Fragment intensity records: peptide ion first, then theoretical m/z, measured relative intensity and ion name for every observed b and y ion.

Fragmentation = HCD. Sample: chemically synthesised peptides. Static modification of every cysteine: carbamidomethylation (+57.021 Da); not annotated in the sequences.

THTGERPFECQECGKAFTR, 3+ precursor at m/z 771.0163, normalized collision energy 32
<pre>
(175.119,17%) y1
(239.114,100%) b2
(423.235,8%) y3
(494.272,9%) y4
(679.389,11%) y6
(815.361,10%) y13++
(839.419,17%) y7
(968.462,8%) y8
(986.444,29%) y16++
(1036.968,91%) y17++
(1256.551,8%) y10
</pre>

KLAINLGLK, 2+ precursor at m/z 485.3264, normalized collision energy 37
<pre>
(147.113,57%) y1
(242.186,20%) b2
(260.197,23%) y2
(313.223,8%) b3
(317.218,58%) y3
(426.307,5%) b4
(430.302,38%) y4
(540.350,12%) b5
(544.345,45%) y5
(653.434,3%) b6
(657.429,27%) y6
(710.456,17%) b7
(728.466,100%) y7
(823.540,5%) b8
(841.551,56%) y8
</pre>

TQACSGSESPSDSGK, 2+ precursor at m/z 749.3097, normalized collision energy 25
<pre>
(204.134,4%) y2
(230.114,100%) b2
(291.166,16%) y3
(301.151,45%) b3
(461.181,23%) b4
(548.213,16%) b5
(590.278,46%) y6
(599.238,8%) y12++
(634.757,59%) y13++
(677.310,31%) y7
(806.353,12%) y8
(821.309,13%) b8
(893.385,18%) y9
(908.341,17%) b9
(950.406,57%) y10
(1037.438,64%) y11
(1197.469,52%) y12
(1207.453,3%) b12
(1268.506,98%) y13
</pre>

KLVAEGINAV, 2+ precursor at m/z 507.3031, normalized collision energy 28
<pre>
(118.086,55%) y1
(189.123,58%) y2
(242.186,8%) b2
(271.171,1%) b5++
(299.682,2%) b6++
(303.166,17%) y3
(341.255,39%) b3
(356.224,5%) b7++
(412.292,21%) b4
(413.245,21%) b8++
(416.250,1%) y4
(448.764,41%) b9++
(473.272,2%) y5
(541.334,32%) b5
(598.356,53%) b6
(602.314,2%) y6
(673.352,3%) y7
(711.440,73%) b7
(772.420,1%) y8
(825.483,100%) b8
(896.520,54%) b9
</pre>

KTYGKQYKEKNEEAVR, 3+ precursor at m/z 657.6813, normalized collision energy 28
<pre>
(230.150,8%) b2
(423.227,12%) y7++
(474.267,8%) y4
(563.798,11%) b9++
(603.310,11%) y5
(633.328,12%) y10++
(697.357,9%) y11++
(717.353,19%) y6
(789.915,28%) y13++
(845.448,12%) y7
(871.447,73%) y14++
(921.971,100%) y15++
</pre>

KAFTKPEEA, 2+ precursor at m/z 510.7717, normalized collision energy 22
<pre>
(200.139,23%) b2
(219.098,6%) y2
(347.208,8%) b3
(401.727,5%) b7++
(411.206,2%) y7++
(445.193,29%) y4
(448.255,10%) b4
(466.248,47%) b8++
(573.288,6%) y5
(576.350,20%) b5
(674.336,19%) y6
(802.446,12%) b7
(821.404,63%) y7
(892.441,100%) y8
</pre>

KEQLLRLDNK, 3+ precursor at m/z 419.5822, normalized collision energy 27
<pre>
(147.113,12%) y1
(258.145,2%) b2
(261.156,72%) y2
(376.183,2%) y3
(384.740,5%) b6++
(386.203,2%) b3
(436.272,4%) y7++
(441.282,2%) b7++
(489.267,3%) y4
(498.795,100%) b8++
(499.287,52%) b4
(500.301,24%) y8++
(555.817,33%) b9++
(564.822,88%) y9++
(612.372,2%) b5
(645.368,2%) y5
(758.452,3%) y6
(871.536,5%) y7
</pre>

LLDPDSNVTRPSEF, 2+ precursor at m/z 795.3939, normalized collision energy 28
<pre>
(166.086,3%) y1
(227.175,30%) b2
(295.129,2%) y2
(342.202,41%) b3
(382.161,1%) y3
(439.255,1%) b4
(479.214,33%) y4
(554.282,2%) b5
(556.291,1%) b10++
(576.270,1%) y10++
(624.796,100%) y11++
(635.315,13%) y5
(641.314,3%) b6
(648.333,1%) b12++
(682.310,28%) y12++
(712.854,4%) b13++
(736.362,30%) y6
(738.852,2%) y13++
(755.357,2%) b7
(835.431,10%) y7
(854.425,4%) b8
(949.474,10%) y8
(955.473,2%) b9
(1036.506,16%) y9
(1111.574,14%) b10
(1151.533,8%) y10
(1248.585,61%) y11
(1295.659,1%) b12
(1363.612,31%) y12
(1424.702,1%) b13
(1476.697,1%) y13
</pre>

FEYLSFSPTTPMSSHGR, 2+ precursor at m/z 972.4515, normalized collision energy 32
<pre>
(175.119,2%) y1
(232.140,6%) y2
(277.118,66%) b2
(369.199,4%) y3
(436.706,1%) y8++
(440.182,38%) b3
(456.231,5%) y4
(487.230,1%) y9++
(535.756,6%) y10++
(543.263,6%) y5
(553.266,4%) b4
(579.272,3%) y11++
(640.298,4%) b5
(652.806,1%) y12++
(674.304,3%) y6
(696.322,2%) y13++
(752.864,1%) y14++
(771.357,44%) y7
(787.366,1%) b6
(834.396,1%) y15++
(872.404,8%) y8
(874.398,1%) b7
(973.452,7%) y9
(1070.505,100%) y10
(1157.537,56%) y11
(1304.605,28%) y12
(1391.637,42%) y13
(1504.721,7%) y14
(1667.785,2%) y15
</pre>

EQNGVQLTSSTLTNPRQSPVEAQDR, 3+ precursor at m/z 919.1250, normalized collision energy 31
<pre>
(175.119,17%) y1
(258.108,14%) b2
(372.151,4%) b3
(429.173,7%) b4
(489.242,9%) y4
(528.241,7%) b5
(593.302,1%) y10++
(641.829,13%) y11++
(656.300,3%) b6
(698.850,9%) y12++
(749.374,12%) y13++
(769.384,3%) b7
(805.916,7%) y14++
(814.405,4%) y7
(856.440,12%) y15++
(870.432,2%) b8
(899.956,20%) y16++
(901.437,4%) y8
(943.472,50%) y17++
(993.996,98%) y18++
(1029.496,2%) y9
(1050.538,70%) y19++
(1114.567,100%) y20++
(1164.101,13%) y21++
(1192.612,19%) y22++
(1249.633,24%) y23++
</pre>

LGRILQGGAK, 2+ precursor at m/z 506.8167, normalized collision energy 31
<pre>
(147.113,90%) y1
(171.113,4%) b2
(218.150,30%) y2
(275.171,22%) y3
(327.214,21%) b3
(332.193,49%) y4
(341.224,4%) b6++
(369.735,5%) b7++
(398.245,5%) b8++
(421.764,5%) y8++
(433.764,1%) b9++
(440.298,7%) b4
(450.275,13%) y9++
(460.251,16%) y5
(553.382,26%) b5
(573.336,17%) y6
(681.441,42%) b6
(686.420,20%) y7
(738.462,18%) b7
(795.484,70%) b8
(866.521,100%) b9
(899.542,6%) y9
</pre>

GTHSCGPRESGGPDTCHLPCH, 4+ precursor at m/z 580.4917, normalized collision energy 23
<pre>
(156.077,67%) y1
(159.076,10%) b2
(296.135,25%) b3
(316.107,3%) y2
(332.155,23%) y5++
(383.167,13%) b4
(412.171,6%) y6++
(413.160,70%) y3
(462.694,69%) y7++
(491.712,3%) b9++
(499.544,5%) b15+++
(526.244,30%) y4
(563.738,6%) b11++
(568.734,4%) y9++
(573.916,7%) y15+++
(592.249,16%) b12++
(592.923,19%) y16+++
(598.574,64%) b17+++
(600.219,3%) b6
(636.269,57%) b18+++
(646.266,39%) y17+++
(663.303,20%) y5
(668.620,3%) b19+++
(669.272,14%) y12++
(675.277,100%) y18+++
(698.289,75%) b14++
(720.963,47%) y19+++
(721.963,84%) b20+++
(748.813,10%) b15++
(828.828,16%) b16++
(897.358,9%) b17++
(953.900,9%) b18++
</pre>